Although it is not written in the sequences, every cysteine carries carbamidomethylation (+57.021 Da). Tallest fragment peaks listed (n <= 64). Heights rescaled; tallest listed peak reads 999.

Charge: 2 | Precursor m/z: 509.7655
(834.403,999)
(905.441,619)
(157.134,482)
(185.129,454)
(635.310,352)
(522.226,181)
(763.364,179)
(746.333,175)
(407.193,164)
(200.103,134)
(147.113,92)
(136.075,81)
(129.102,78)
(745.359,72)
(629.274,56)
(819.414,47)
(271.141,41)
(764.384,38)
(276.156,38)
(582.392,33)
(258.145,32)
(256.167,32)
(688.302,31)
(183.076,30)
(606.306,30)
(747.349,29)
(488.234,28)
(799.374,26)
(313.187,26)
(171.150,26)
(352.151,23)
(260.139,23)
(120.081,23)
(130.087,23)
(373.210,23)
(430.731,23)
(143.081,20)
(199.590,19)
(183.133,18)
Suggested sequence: LAAQLDMEK (almost certain, 99%)
PTMs: none
Formula: C43H75N11O15S
Theoretical neutral mass: 1017.5165 Da
Intensity explained: 87%
Backbone bonds with an ion: 8 of 8
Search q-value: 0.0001
Protein's organism: Trichoplusia ni
What each peak is: {"129.102": "y1-H2O", "130.087": "y1-NH3", "143.081": "internal AA", "147.113": "y1", "157.134": "a2", "185.129": "b2", "200.103": "internal AQ", "256.167": "b3", "258.145": "y2-H2O", "271.141": "internal AAQ", "276.156": "y2", "313.187": "internal AQL", "407.193": "y3", "522.226": "y4", "635.310": "y5", "745.359": "y6-H2O", "746.333": "y6-NH3", "763.364": "y6", "834.403": "y7", "905.441": "y8"}

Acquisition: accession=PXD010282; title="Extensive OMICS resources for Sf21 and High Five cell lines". Organisms in this study: Spodoptera frugiperda and Trichoplusia ni. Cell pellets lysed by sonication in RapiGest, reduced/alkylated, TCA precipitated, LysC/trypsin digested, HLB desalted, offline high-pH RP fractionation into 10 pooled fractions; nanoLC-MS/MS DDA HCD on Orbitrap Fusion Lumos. The sample: strain: High Five; material: cells; extract: tryptic peptides, high pH reversed-phase prefractionated; method: MaxQuant Andromeda peak list, HCD FTMS. The proteins underwent trypsin digestion. Multiply charged fragments may be listed at their singly charged m/z, since the data were charge-deconvoluted.